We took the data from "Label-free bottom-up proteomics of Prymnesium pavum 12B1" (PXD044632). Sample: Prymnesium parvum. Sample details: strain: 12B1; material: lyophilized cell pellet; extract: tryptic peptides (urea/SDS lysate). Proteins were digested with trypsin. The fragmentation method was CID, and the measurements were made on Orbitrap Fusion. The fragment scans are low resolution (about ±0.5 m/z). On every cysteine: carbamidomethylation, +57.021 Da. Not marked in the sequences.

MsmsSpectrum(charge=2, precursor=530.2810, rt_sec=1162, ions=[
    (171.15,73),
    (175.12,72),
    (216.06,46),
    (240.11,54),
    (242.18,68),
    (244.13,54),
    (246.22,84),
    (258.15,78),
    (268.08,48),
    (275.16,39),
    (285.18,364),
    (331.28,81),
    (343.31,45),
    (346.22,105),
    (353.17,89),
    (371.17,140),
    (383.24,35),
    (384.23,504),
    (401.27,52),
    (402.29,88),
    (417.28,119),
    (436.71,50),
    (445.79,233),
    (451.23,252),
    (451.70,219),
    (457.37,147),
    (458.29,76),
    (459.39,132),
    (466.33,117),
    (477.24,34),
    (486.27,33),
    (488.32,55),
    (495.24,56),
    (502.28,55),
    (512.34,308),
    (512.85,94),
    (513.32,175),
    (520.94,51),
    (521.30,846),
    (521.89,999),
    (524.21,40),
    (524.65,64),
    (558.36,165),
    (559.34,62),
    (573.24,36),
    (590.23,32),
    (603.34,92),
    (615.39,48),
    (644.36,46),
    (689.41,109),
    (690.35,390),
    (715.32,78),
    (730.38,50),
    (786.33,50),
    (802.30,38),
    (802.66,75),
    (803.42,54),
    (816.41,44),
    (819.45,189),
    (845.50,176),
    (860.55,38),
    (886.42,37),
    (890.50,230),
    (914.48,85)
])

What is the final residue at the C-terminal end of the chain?
Lysine, symbol K.

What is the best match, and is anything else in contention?
- EQLMTGRPK	firm

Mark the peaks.
240.11: b2-H2O, 244.13: y2, 258.15: b2, 343.31: a3, 353.17: b3-H2O, 371.17: b3, 383.24: y3-NH3, 457.37: y4, 502.28: b4, 521.30: precursor-H2O^2, 558.36: y5, 559.34: y5+i, 603.34: b5, 689.41: y6, 816.41: b7

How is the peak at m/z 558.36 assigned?
The identity of the m/z 558.36 peak is y5: the last 5 residues (TGRPK), charge 1+.

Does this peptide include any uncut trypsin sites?
Missed cleavages: none.

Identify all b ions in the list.
b2, b3, b4, b5 and b7.